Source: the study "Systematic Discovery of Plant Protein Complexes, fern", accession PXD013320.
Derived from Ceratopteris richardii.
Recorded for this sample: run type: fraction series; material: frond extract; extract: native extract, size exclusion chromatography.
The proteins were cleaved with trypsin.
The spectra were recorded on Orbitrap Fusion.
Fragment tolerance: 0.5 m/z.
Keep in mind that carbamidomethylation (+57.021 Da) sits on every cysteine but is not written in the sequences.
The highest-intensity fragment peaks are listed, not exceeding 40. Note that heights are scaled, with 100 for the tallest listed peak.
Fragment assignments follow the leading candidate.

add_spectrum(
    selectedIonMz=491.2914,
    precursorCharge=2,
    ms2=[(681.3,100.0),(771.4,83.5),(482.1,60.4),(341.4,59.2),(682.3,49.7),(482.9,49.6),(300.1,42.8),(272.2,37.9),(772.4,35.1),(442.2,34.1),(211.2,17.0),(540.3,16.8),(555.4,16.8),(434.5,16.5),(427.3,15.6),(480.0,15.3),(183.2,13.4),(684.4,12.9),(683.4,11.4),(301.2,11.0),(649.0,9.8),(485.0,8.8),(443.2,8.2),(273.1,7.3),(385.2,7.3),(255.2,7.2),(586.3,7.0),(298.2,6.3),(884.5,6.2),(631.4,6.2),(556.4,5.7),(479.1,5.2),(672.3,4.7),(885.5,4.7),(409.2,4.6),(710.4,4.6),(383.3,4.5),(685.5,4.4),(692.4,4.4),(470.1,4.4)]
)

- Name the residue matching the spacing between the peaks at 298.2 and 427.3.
  The gap comes to 129.1. The residue that fits is glutamate (E), residue mass 129.0.

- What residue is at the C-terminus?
  That is arginine (R).

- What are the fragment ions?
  {"y2": 272.2, "y3": 385.2, "y4": 442.2, "y5": 555.4, "y6": 684.4, "y7": 771.4, "y8": 884.5, "b2": 211.2, "b3": 298.2, "b4": 427.3, "b5": 540.3, "b7": 710.4, "y2-17": 255.2, "b4-18": 409.2, "b7-18": 692.4, "a2": 183.2, "parent-18^2+": 482.1, "y4 13C": 443.2, "y5 13C": 556.4, "y6 13C": 685.5, "y7 13C": 772.4}

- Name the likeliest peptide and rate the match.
  PLSEIGLPR (0.99)

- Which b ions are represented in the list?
  b2, b3, b4, b5 and b7.